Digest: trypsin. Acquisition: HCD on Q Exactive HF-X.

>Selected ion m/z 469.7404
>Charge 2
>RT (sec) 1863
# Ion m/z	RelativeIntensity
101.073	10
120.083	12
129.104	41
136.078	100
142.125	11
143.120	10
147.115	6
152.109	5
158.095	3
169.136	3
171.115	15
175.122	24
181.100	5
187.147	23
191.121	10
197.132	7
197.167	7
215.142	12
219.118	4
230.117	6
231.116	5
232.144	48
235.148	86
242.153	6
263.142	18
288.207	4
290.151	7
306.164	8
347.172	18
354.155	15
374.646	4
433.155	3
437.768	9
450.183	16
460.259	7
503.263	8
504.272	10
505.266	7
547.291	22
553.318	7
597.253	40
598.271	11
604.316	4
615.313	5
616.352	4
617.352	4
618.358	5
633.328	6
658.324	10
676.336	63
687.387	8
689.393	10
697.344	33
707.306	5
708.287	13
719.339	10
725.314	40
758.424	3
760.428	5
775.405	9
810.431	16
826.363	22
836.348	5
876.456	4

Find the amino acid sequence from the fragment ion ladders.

With m/z 469.7404 and charge 2+, the precursor has a neutral mass of 937.466 Da.

y ions: C-terminus first, starting mass water plus a proton (19.018):
y1 175.122: +156.104 = R
y2 232.144: +57.022 = G
y3 347.172: +115.028 = perhaps D
y4 460.259: +113.087 = L/I
y5 547.291: +87.032 = S
y6 676.336: +129.045 = E
y7 775.405: +99.069 = V
From: last y ion; to: whole peptide (MH+); difference: 163.07 = Y

These singly charged ions give only part of the sequence: YVESL[gap 115.028]GR. L is written for L/I.

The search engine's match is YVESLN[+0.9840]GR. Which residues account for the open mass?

Gap 115.028 -> N[+0.9840] (115.027)
The whole peptide comes to 937.451 Da, against 937.466 measured.

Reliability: almost certain, 99%
Fragment ions: 175.122: y1; 232.144: y2; 347.172: y3; 460.259: y4; 547.291: y5; 676.336: y6; 775.405: y7; 263.142: b2; 158.095: y1-NH3; 658.324: y6-H2O; 235.148: a2; 136.078: Imm-Y